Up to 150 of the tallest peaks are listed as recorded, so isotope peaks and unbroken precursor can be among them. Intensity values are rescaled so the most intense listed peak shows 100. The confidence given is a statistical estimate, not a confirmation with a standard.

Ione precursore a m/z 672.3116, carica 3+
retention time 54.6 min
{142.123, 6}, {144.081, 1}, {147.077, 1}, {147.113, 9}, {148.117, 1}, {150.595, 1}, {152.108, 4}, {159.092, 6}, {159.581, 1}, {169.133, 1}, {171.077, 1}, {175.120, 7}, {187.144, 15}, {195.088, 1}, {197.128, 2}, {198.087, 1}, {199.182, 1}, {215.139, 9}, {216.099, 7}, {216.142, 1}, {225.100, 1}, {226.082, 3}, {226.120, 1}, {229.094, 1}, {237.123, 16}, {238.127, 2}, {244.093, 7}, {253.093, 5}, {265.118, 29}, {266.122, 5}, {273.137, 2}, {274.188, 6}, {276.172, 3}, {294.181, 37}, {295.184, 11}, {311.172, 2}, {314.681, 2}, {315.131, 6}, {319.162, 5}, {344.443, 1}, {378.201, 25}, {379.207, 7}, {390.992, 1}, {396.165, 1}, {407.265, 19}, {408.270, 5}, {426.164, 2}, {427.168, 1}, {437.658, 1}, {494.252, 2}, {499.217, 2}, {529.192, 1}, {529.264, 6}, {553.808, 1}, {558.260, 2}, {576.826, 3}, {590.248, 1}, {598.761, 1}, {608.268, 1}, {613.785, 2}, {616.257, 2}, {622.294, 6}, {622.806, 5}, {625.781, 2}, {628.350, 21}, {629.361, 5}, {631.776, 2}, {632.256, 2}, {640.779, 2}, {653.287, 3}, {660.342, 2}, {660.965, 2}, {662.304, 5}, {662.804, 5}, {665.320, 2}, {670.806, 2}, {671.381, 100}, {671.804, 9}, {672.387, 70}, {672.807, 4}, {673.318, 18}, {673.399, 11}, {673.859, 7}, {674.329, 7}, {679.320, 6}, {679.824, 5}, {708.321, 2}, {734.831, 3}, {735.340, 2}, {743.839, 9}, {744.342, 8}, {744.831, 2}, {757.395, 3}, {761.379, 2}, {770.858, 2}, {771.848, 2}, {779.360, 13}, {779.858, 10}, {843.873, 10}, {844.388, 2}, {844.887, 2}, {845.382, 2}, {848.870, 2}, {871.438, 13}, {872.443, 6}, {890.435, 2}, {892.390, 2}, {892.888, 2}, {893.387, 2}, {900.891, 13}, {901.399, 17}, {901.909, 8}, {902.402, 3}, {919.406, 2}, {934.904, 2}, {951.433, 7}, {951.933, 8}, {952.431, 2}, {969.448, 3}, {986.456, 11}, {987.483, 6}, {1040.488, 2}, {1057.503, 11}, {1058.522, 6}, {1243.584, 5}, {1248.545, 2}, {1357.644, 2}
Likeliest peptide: LTNEAENWADNEPNNKR (firm, 99%)
PTMs: none
Formula: C83H127N27O32
Explained intensity: 33%
Precursor neutral mass: 2013.913 Da
Order not shown by the fragments: P13-K16
Labelled peaks: imm W at 159.09, y1 at 175.12, a2 at 187.14, b2-H2O at 197.13, b2 at 215.14, b2 iso1 at 216.14, b3-H2O at 311.17, y5 2+ at 314.68, int NEA at 315.13, b5 at 529.26, y10-NH3 2+ at 613.79, y10 2+ at 622.29, y5 at 628.35, y11 2+ at 679.32, y11 2+ iso1 at 679.82, y12-H2O 2+ at 734.83, y12 2+ at 743.84, y12 2+ iso1 at 744.34, y6 at 757.40, y13-NH3 2+ at 770.86, y13 2+ at 779.36, y13 2+ iso1 at 779.86, y14 2+ at 843.87, y7 at 871.44, y7 iso1 at 872.44, y15-NH3 2+ at 892.39, y15-NH3 2+ iso1 at 892.89, y15-NH3 2+ iso2 at 893.39, y15 2+ at 900.89, y15 2+ iso1 at 901.40, y15 2+ iso2 at 901.91, y15 2+ iso3 at 902.40, y16 2+ at 951.43, y16 2+ iso1 at 951.93, y16 2+ iso2 at 952.43, y8-NH3 at 969.45, y8 at 986.46, y9-NH3 at 1040.49, y9 at 1057.50, y10 at 1243.58, y11 at 1357.64

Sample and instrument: Species sampled: Homo sapiens. Sample details: material: peripheral blood mononuclear cell nuclear extract; treatment: none (nuclear proteome); extract: nuclear extract, FASP digest; method: label-free, SAX fractionation; fraction: SAX pH 6. The peptide ions were fragmented by HCD.